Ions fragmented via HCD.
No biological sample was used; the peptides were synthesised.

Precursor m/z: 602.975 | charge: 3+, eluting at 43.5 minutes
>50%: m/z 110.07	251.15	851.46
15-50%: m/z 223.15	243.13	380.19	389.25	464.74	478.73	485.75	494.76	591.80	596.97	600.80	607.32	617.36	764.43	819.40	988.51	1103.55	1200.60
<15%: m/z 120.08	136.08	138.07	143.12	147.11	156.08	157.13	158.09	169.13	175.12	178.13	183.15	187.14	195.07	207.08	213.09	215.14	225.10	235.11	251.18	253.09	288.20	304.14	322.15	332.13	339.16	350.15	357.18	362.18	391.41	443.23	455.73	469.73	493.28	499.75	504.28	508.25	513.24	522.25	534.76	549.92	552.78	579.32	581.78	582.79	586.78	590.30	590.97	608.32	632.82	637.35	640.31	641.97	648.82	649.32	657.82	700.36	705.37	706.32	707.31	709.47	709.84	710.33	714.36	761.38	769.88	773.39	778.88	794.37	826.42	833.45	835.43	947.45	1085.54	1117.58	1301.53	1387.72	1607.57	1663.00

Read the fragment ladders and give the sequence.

In neutral form, the 3+ precursor at m/z 602.975 has a mass of 1805.903 Da.

The y series is read from the C-terminus and starts from water plus a proton (19.018):
y1 175.12: +156.10 = R
y2 288.20: +113.08 = L/I
y3 389.25: +101.05 = T
y4 504.28: +115.03 = D
y5 617.36: +113.08 = L/I
y6 764.43: +147.07 = F
y7 851.46: +87.03 = S
y8 988.51: +137.05 = H
y9 1103.55: +115.04 = D
y10 1200.60: +97.05 = P
From the final y ion to the whole peptide (MH+): 606.31 = unidentified residues

Stepping through the b ions from the N-terminus, beginning from a proton (1.007):
b2 251.15: +250.14 = perhaps H + L/I (order unknown)
b3 380.19: +129.04 = E
b4 493.28: +113.09 = L/I
b5 607.32: +114.04 = N
b7 819.40: +212.08 = perhaps D + P (order unknown)

These singly charged ions give only part of the sequence: [gap 250.14]ELNPDHSFLDTLR. L is written for L/I.

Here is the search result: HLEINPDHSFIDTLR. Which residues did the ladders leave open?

- HL: calculated 250.143, observed 250.14
Its calculated mass is 1805.906 Da, and the precursor gives 1805.903.

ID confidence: very high, 99%
Assignments: y(1) 175.12, y(2) 288.20, y(3) 389.25, y(4) 504.28, y(5) 617.36, y(6) 764.43, y(7) 851.46, y(8) 988.51, y(8)++ 494.76, y(9) 1103.55, y(10) 1200.60, y(10)++ 600.80, y(11)++ 657.82, y(12)++ 714.36, y(13)++ 778.88, y(14)++ 835.43, b(2) 251.15, b(3) 380.19, b(4) 493.28, b(5) 607.32, b(7) 819.40, b(8)++ 478.73, b(9)++ 522.25, b(12)++ 709.84, y(1)-NH3 158.09, y(7)-H2O 833.45, y(8)-H2O++ 485.75, y(9)-H2O 1085.54, y(10)-H2O++ 591.80, y(11)-H2O++ 648.82, y(11)-NH3++ 649.32, y(13)-H2O++ 769.88, y(14)-H2O++ 826.42, b(3)-H2O 362.18, b(8)-H2O++ 469.73, b(9)-H2O++ 513.24, b(10)-H2O++ 586.78, a(2) 223.15, a(5) 579.32, prec-H2O+++ 596.97, int TL-CO 187.14, int HS-H2O 207.08, int PD 213.09, int TL 215.14, int HS 225.10, int SF 235.11, int LE 243.13, int DH 253.09, int EIN-H2O 339.16, int PDH 350.15, int EIN 357.18, imm(H) 110.07, imm(F) 120.08